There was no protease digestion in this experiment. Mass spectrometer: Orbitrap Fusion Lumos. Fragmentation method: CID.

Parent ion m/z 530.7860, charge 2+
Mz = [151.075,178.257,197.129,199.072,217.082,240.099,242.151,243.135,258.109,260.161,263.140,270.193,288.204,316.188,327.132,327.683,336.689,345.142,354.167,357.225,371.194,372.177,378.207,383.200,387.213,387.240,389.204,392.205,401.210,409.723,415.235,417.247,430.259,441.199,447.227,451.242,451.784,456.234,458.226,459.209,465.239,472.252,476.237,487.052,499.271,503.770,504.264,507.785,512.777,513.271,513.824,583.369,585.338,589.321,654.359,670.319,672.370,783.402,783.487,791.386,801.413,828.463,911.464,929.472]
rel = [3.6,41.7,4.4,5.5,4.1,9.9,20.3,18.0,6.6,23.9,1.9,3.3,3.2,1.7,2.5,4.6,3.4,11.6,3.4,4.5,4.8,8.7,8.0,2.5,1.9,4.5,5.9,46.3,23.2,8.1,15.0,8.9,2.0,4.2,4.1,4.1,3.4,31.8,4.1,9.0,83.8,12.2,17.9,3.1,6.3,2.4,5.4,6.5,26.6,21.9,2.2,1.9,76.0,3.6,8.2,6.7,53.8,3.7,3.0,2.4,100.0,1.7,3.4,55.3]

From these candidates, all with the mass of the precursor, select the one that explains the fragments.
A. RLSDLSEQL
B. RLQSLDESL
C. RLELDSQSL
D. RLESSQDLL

A; RLSDLSEQL.

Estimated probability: 98%
Fragment assignments:
* 801.413 = b7
* 465.239 = b8++
* 585.338 = b5
* 929.472 = b8
* 672.370 = b6
* 392.205 = b7-H2O++
* 456.234 = b8-H2O++
* 260.161 = y2
* 401.210 = b7++
* 242.151 = y2-H2O
* 243.135 = y2-NH3
* 476.237 = y4
* 472.252 = b4
* 345.142 = internal SEQ
* 240.099 = internal EQ-H2O
* 459.209 = y4-NH3
* 372.177 = y3-NH3
* 654.359 = b6-H2O
* 258.109 = internal EQ
* 389.204 = y3
* 199.072 = internal SE-H2O
* 371.194 = y3-H2O
* 327.683 = b6-H2O++
* 357.225 = b3
* 217.082 = internal SE
* 458.226 = y4-H2O
* 783.402 = b7-H2O
* 589.321 = y5
* 336.689 = b6++
* 911.464 = b8-H2O
* 270.193 = b2
* 327.132 = internal SEQ-H2O
* 791.386 = y7